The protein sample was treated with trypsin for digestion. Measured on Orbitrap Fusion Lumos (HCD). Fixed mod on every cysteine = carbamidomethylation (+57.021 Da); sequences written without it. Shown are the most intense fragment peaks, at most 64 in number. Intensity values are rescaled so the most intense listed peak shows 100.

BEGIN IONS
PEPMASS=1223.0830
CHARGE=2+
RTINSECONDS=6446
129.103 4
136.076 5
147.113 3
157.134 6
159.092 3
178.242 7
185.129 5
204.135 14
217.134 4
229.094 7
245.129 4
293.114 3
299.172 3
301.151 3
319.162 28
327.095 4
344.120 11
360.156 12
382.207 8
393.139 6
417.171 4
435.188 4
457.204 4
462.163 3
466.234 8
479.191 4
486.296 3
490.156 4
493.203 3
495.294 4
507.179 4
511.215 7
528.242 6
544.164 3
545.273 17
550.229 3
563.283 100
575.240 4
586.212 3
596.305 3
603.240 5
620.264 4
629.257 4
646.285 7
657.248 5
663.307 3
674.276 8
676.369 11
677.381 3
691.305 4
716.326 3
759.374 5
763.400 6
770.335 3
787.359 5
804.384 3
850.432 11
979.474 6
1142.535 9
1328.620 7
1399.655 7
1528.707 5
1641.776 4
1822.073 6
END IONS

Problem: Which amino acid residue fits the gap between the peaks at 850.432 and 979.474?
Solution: A difference of 129.042 is observed; it matches glutamate (E), residue mass 129.043.

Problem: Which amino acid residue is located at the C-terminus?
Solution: Lysine, written K.

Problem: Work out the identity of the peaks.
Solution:
y1-H2O: 129.10
imm. Y: 136.08
y1: 147.11
a2: 157.13
imm. W: 159.09
b2: 185.13
y2: 204.14
internal-PF-CO: 217.13
internal-NN: 229.09
internal-PF: 245.13
internal-YE: 293.11
b3: 299.17
y3-H2O: 301.15
y3: 319.16
internal-NND: 344.12
internal-PFD: 360.16
internal-NDY: 393.14
internal-LNND: 457.20
y4: 466.23
internal-WYE: 479.19
b5-NH3: 511.22
b5: 528.24
y5-H2O: 545.27
internal-EAWY: 550.23
y5: 563.28
a6: 663.31
b6-NH3: 674.28
y6: 676.37
b6: 691.31
y7: 763.40
b7-NH3: 787.36
b7: 804.38
y8: 850.43
y9: 979.47
y10: 1142.54
y11: 1328.62
y12: 1399.66
y13: 1528.71
y14: 1641.78

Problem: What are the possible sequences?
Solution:
#1 ALNNDYLLEAWYESSLPFDGK (prob. 0.99)

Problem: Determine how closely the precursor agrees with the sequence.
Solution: That is an error of -0.9 ppm, since the calculated m/z is 1223.0841.

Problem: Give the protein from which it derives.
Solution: CRISPR-associated autoregulator, Cst2 family (Moth_1731, Q2RHQ7), residues 309 to 329; number of other genes with the same peptide: 1.

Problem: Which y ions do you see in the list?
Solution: y1, y2, y3, y4, y5, y6, y7, y8, y9, y10, y11, y12, y13 and y14.

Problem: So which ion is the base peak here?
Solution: m/z 563.283 is y5: the last 5 residues (PFDGK), charge 1+.